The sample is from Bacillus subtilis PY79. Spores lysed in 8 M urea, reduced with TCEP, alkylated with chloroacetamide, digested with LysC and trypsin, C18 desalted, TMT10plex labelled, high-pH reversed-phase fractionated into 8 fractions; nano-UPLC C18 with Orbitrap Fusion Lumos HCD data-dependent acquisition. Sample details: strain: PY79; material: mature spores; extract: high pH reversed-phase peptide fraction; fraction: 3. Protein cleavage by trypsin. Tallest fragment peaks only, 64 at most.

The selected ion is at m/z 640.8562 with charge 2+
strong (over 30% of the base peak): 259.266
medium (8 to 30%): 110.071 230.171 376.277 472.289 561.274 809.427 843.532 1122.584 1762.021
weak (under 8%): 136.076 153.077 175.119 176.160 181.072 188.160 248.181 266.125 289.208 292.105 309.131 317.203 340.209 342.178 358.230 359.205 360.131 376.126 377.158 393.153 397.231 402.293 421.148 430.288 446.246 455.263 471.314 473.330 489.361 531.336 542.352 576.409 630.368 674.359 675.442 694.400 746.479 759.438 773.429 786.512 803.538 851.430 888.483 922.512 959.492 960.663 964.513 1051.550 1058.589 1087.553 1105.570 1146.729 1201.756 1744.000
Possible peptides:
* [TMT6plex]-SITYDLPSR 0.99
Molecular formula: C54[13C]4H94N13[15N]O18; Theoretical neutral mass: 1279.6975 Da; Error: +0.3 ppm; Explained intensity: 30%; Bonds covered: 7 of 8; Cleavage: one end was not made by the enzyme; Order not fixed by the main ion series: P7-S8
Identified fragments: 175.119 (y1); 359.205 (y3); 472.289 (y4); 851.430 (y7); 964.513 (y8); 317.203 (b1); 430.288 (b2); 531.336 (b3); 694.400 (b4); 809.427 (b5); 922.512 (b6); 342.178 (y3-17); 455.263 (y4-17); 289.208 (a1); 402.293 (a2); 136.076 (imm. Y); 230.171 (whole tag)